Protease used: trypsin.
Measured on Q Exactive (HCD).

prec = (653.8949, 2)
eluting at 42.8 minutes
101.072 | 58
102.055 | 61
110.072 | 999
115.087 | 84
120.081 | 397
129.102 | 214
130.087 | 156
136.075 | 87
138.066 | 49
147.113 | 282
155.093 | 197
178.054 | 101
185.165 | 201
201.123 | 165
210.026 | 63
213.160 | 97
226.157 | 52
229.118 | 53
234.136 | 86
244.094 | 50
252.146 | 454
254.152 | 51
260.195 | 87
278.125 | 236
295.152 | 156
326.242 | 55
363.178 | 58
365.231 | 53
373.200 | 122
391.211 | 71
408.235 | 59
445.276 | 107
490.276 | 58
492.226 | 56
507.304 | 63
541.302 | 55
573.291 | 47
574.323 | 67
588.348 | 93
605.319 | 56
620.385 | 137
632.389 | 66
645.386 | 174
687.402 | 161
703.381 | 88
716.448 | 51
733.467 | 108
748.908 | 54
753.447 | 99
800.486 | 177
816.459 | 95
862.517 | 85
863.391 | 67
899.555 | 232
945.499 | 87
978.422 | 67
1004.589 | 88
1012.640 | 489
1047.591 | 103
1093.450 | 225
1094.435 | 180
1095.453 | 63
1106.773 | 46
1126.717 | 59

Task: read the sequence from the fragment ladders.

The precursor at m/z 653.8949 with charge 2+ has a neutral mass of 1305.775 Da.

y ions read from the C-terminal end; the starting point is water plus a proton (19.018):
y1 147.113: +128.095 = K
y2 260.195: +113.082 = L/I
y4 445.276: +185.081 = perhaps A + N, or G + Q (order unknown)
y5 574.323: +129.047 = E
y6 687.402: +113.079 = L/I
y7 800.486: +113.084 = L/I
y8 899.555: +99.069 = V
y9 1012.640: +113.085 = L/I
The whole peptide (MH+) lies 294.14 above the last y ion, matching tentatively F + F

b ladder as read from the N-terminus, with a proton (1.007) as the base:
b2 295.152: +294.145 = tentatively F + F
b3 408.235: +113.083 = L/I
b4 507.304: +99.069 = V
b5 620.385: +113.081 = L/I
b6 733.467: +113.082 = L/I
b7 862.517: +129.050 = E
b9 1047.591: +185.074 = perhaps A + N, or G + Q (order unknown)
From the end of the b ladder to the whole peptide (MH+, less water): 241.18 = perhaps K + L/I (order unknown)

That gives [294.145 Da]LVLLE[185.074 Da]LK; these steps do not settle the rest. L = Leu or Ile.

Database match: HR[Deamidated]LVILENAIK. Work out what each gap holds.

294.145: HR[Deamidated], 294.144 by calculation
185.074: NA, 185.080 by calculation
Calculated mass 1305.777 Da; observed 1305.775 Da.

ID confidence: 0.90
Matched peaks: y1 (147.113) | y2 (260.195) | y4 (445.276) | y5 (574.323) | y6 (687.402) | y7 (800.486) | y8 (899.555) | y9 (1012.640) | b2 (295.152) | b3 (408.235) | b4 (507.304) | b5 (620.385) | b6 (733.467) | b7 (862.517) | b9 (1047.591) | y1-18 (129.102) | y1-17 (130.087) | b2-17 (278.125) | b3-17 (391.211) | b4-17 (490.276) | b6-17 (716.448) | precursor-17^2 (645.386) | int(LV-28) (185.165) | int(LV) (213.160) | int(EN) (244.094) | int(LVI) (326.242) | imm(E) (102.055) | imm(H) (110.072)